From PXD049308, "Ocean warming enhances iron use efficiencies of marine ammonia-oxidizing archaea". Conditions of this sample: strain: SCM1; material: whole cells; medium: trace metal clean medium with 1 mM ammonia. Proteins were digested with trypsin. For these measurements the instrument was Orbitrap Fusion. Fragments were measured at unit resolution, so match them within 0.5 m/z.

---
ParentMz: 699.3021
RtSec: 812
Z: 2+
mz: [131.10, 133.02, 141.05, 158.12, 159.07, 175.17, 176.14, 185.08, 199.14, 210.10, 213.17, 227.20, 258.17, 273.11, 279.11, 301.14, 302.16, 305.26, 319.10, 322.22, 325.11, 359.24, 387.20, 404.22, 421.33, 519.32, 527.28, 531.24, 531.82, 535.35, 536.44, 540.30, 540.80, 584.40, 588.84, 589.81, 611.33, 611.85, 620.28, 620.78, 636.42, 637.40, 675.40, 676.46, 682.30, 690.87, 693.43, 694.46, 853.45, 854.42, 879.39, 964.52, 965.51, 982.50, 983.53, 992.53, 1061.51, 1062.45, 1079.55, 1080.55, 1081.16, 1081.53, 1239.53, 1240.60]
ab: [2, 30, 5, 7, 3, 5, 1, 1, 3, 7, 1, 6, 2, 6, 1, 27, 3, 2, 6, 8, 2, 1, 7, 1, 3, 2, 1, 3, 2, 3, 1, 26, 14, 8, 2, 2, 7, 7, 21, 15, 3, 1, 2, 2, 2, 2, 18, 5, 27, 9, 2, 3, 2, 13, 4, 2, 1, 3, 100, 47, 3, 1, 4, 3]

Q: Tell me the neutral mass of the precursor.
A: Mass (neutral) 1396.590 Da, computed as (m/z − 1.00728) × 2.

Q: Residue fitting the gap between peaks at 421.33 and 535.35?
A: Delta = 114.02; match: asparagine (N) (residue mass 114.04).

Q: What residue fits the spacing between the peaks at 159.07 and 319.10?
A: Subtraction gives 160.03, which matches the residue mass of cysteine (C) with carbamidomethylation (160.03).

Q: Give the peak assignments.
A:
* 175.17 = y1
* 322.22 = y2
* 421.33 = y3
* 535.35 = y4
* 636.42 = y5
* 693.43 = y6
* 853.45 = y7
* 982.50 = y8
* 1079.55 = y9
* 540.30 = y9++
* 1239.53 = y10
* 620.28 = y10++
* 159.07 = b2
* 319.10 = b3
* 158.12 = y1-NH3
* 675.40 = y6-H2O
* 964.52 = y8-H2O
* 1061.51 = y9-H2O
* 1062.45 = y9-NH3
* 611.33 = y10-H2O++
* 141.05 = b2-H2O
* 301.14 = b3-H2O
* 527.28 = b5-H2O
* 131.10 = a2
* 536.44 = y4 isotope
* 637.40 = y5 isotope
* 694.46 = y6 isotope
* 854.42 = y7 isotope
* 983.53 = y8 isotope
* 1080.55 = y9 isotope
* 1240.60 = y10 isotope

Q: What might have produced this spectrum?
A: GTC(+57.02)PEC(+57.02)GTNVFR - 99%

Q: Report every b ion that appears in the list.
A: b2 and b3.